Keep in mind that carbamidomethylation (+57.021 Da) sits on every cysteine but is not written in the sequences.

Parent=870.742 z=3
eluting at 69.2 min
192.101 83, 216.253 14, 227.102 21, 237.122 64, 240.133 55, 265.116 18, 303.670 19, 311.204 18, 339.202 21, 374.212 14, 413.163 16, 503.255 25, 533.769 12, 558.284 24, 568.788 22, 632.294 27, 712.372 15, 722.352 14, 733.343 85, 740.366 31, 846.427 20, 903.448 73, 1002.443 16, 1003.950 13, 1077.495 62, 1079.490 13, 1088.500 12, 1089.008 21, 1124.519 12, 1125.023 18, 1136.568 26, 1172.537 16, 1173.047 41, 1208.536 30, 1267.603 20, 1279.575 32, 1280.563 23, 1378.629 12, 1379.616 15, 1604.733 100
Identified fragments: 374.212 = y3 +QAR, 503.255 = y4 +E, 632.294 = y5 +E, 733.343 = y6 +T, 846.427 = y7 +I, 903.448 = y8 +G, 1125.023 = y20++, 265.116 = b2 +YT, 237.122 = a2, 240.133 = int PAA, 339.202 = int PAAV
Peptide candidates:
  YTPAAVYTHPEVAM(ox)CGITEEQAR (0.90)
Mods: oxidation on M14 | Chemical formula: C112H172N30O38S2 | Matched intensity: 36% | Cleavages seen: 8 of 22 | Protein's organism: Streptococcus mutans | Neutral mass: 2609.204 Da | Order not shown by the fragments: Y1-T2, A4-C15, Q21-R23

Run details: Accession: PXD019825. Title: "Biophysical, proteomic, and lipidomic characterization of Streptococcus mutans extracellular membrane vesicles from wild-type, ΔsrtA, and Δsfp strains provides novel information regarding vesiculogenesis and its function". The sample was sourced from Streptococcus mutans serotype C. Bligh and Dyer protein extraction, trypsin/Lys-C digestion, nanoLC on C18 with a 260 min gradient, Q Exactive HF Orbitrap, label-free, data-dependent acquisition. Sample details: material: cytoplasmic membrane; medium: Terleckyj defined medium; genotype: wild type. Proteins were cut into peptides with trypsin. The data come from Q Exactive HF.